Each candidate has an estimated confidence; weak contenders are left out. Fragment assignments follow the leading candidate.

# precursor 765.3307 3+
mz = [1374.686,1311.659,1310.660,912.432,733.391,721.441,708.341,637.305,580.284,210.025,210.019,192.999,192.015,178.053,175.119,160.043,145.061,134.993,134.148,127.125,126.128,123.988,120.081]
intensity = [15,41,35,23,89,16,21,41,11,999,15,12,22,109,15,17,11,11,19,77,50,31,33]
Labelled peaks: 120.081 [F immonium] | 145.061 [b2] | 175.119 [y1] | 580.284 [y6] | 637.305 [y7] | 708.341 [y8] | 912.432 [y10]
Possible peptides: {"SGGGGGRFSSC(+57.02)GGGGGSFGAGGGFGSR": "60%"}

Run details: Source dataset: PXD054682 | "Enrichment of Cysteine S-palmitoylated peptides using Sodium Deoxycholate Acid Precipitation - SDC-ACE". The study covers Acyrthosiphon pisum and Mus musculus. Proteolytic enzyme: trypsin. The data were collected using HCD fragmentation.